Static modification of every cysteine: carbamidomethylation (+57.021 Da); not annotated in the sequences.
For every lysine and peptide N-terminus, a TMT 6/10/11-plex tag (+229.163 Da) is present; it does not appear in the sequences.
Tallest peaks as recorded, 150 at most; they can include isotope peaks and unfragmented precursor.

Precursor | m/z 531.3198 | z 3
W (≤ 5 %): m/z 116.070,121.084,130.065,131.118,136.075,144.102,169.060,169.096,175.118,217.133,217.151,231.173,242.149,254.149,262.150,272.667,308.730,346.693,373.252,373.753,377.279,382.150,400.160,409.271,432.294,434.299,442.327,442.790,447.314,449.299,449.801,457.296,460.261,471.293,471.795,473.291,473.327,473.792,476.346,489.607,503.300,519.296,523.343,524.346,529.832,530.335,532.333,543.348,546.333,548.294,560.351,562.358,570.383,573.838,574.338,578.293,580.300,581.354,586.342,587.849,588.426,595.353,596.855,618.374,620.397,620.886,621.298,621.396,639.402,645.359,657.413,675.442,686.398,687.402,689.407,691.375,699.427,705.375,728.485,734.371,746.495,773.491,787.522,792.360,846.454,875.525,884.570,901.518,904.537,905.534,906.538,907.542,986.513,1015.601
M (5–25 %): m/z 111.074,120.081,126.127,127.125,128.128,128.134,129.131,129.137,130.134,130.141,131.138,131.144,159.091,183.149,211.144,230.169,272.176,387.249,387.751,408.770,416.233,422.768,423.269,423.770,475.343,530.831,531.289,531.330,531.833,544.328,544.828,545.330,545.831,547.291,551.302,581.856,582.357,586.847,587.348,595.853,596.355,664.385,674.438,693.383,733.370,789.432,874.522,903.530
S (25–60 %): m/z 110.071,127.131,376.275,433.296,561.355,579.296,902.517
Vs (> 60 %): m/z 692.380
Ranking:
1) TSEWIGTLVK (confidence 90%)
Mods: only the fixed ones; Molecular formula: C68[13C]8H124N14[15N]2O20; Theoretical neutral mass: 1590.9387 Da; Share of listed intensity explained: 27%; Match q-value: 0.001; Taxon: Mus musculus; Observed mass: 1590.938 Da
Peak annotations: 126.127 = reporter ion | 127.125 = reporter ion | 127.131 = reporter ion | 128.128 = reporter ion | 128.134 = reporter ion | 129.131 = reporter ion | 129.137 = reporter ion | 130.134 = reporter ion | 130.141 = reporter ion | 131.138 = reporter ion | 131.144 = reporter ion | 159.091 = imm(W) | 230.169 = intact tag | 231.173 = intact tag isotope | 376.275 = y1 | 377.279 = y1 isotope | 475.343 = y2 | 476.346 = y2 isotope | 519.296 = a3 | 547.291 = b3 | 548.294 = b3 isotope | 588.426 = y3 | 705.375 = a4 | 728.485 = y5-H2O | 733.370 = b4 | 734.371 = b4 isotope | 746.495 = y5 | 846.454 = b5 | 986.513 = b7-H2O

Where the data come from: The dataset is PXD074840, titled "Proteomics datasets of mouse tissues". The origin of the sample is Mus musculus. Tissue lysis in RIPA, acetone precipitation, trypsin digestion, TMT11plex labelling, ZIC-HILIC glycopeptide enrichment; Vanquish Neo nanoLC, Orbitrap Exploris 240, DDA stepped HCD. Sample details: strain: C57BL/6N; sex: male and female mixed in TMT set. Cleavage enzyme: trypsin. MS instrument: Orbitrap Exploris 240 | fragmentation: HCD.